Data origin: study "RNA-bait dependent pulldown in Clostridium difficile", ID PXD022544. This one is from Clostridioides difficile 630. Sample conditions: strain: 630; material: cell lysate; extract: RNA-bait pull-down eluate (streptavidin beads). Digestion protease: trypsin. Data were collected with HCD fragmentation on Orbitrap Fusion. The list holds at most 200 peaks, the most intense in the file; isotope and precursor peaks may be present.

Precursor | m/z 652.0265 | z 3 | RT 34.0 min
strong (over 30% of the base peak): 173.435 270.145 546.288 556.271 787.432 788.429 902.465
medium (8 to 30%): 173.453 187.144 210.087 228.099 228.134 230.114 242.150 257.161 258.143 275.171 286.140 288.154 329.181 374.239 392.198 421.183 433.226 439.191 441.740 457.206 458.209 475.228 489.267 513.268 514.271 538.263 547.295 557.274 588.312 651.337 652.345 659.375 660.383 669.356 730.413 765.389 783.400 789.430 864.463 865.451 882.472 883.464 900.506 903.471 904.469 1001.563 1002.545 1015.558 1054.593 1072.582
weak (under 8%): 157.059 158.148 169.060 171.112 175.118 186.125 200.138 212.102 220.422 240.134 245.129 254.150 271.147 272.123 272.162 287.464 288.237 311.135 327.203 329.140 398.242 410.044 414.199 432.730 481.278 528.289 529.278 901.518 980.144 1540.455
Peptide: (+42.01)-GQTQVLNVATLGALGDVQK
Confidence in the match: more likely than not, 80%
Observed mass: 1953.058 Da
Peak identities:
275.171 → y2
374.239 → y3
489.267 → y4
546.288 → y5
659.375 → y6
730.413 → y7
787.432 → y8
900.506 → y9
1001.563 → y10
1072.582 → y11
228.099 → b2
329.140 → b3
457.206 → b4
556.271 → b5
669.356 → b6
783.400 → b7
882.472 → b8
257.161 → y2-H2O
258.143 → y2-NH3
1054.593 → y11-H2O
528.289 → y11-NH3²⁺
210.087 → b2-H2O
311.135 → b3-H2O
439.191 → b4-H2O
538.263 → b5-H2O
765.389 → b7-H2O
864.463 → b8-H2O
865.451 → b8-NH3
171.112 → internal VA
200.138 → internal QV-CO
212.102 → internal QT-H2O
228.134 → internal QV
230.114 → internal QT
242.150 → internal LGA
254.150 → internal VAT-H2O
272.123 → internal GDV
272.162 → internal VAT
286.140 → internal LGD
327.203 → internal VLN
329.181 → internal TQV
398.242 → internal LNVA
458.209 → b4 iso1
547.295 → y5 iso1
557.274 → b5 iso1
660.383 → y6 iso1
788.429 → y8 iso1
789.430 → y8 iso2